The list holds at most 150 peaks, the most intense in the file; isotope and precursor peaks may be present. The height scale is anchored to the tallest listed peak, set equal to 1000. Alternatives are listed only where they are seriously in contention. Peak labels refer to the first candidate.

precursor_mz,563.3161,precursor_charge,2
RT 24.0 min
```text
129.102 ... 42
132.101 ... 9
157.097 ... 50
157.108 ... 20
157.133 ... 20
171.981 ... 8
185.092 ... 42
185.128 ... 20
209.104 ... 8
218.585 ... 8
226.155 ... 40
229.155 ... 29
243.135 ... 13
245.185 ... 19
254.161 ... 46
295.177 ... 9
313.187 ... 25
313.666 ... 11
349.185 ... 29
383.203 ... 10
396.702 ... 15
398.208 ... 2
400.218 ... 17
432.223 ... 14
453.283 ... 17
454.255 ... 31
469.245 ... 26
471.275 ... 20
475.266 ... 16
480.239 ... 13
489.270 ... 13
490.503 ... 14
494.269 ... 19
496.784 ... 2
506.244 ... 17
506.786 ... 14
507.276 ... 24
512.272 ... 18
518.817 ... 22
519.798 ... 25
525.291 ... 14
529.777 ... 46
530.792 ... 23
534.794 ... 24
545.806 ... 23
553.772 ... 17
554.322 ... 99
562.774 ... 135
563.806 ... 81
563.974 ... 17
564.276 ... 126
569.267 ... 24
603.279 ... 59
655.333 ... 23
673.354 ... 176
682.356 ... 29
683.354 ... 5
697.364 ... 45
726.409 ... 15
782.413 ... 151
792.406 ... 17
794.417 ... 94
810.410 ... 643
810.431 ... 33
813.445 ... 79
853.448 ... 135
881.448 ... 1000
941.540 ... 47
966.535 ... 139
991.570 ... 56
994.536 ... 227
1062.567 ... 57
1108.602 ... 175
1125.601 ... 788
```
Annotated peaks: 132.101 (y1 +L), 245.185 (y2 +I), 453.283 (y4 +HA), 726.409 (y7 +TTA), 813.445 (y8 +S), 941.540 (y9 +K), 471.275 (y9²⁺), 519.798 (y10²⁺ +P), 185.092 (b2 +SP), 313.187 (b3 +K), 400.218 (b4 +S), 673.354 (b7 +TTA), 810.410 (b8 +H), 881.448 (b9 +A), 994.536 (b10 +I), 295.177 (b3-H2O), 655.333 (b7-H2O), 792.406 (b8-H2O), 396.702 (b8-H2O²⁺), 432.223 (b9-H2O²⁺), 157.097 (a2), 782.413 (a8), 853.448 (a9), 966.535 (a10), 157.133 (internal AI-CO), 185.128 (internal AI), 209.104 (internal AH), 226.155 (internal PK)
Best match: SPKSTTAHAIL
Confidence: 99%
Mods: none; Formula: C49H84N14O16; Calculated monoisotopic mass: 1124.6190 Da; Intensity explained: 55%; Cleavages seen: 8 of 10; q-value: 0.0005; Organism: Homo sapiens; Stretches of unproven order: T5-A7

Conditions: The specimen is from Homo sapiens. No protease was added before measurement. What were the spectra measured on? Q Exactive.